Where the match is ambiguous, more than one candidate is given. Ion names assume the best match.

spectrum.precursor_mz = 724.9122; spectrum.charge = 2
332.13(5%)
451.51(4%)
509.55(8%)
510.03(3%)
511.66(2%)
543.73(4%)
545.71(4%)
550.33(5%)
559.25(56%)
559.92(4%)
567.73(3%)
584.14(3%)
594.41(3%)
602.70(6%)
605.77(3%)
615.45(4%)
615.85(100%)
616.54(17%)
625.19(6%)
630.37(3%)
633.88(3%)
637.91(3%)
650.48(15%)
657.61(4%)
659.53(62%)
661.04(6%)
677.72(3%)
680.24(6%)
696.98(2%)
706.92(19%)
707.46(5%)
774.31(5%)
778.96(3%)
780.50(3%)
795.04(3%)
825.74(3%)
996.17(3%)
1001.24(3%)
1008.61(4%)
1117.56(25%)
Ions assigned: {"332.13": "y3+", "774.31": "b4+", "1117.56": "b7+", "1001.24": "b6-NH3+"}
Likeliest peptide: (+304.21)-NEILDEVISL
ID confidence: likely, 75%
Measured neutral mass: 1447.810 Da

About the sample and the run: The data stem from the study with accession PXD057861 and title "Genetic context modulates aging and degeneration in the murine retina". Organism(s): Mus musculus. Recorded for this sample: material: retina; mixed conditions: nine mouse strains at 4, 12 and 18 months, both sexes, plus pooled carrier channel. Enzymatic digestion was performed using trypsin. For these measurements the instrument was Orbitrap Eclipse and fragmentation was done by CID. The fragment scans are low resolution (about ±0.5 m/z).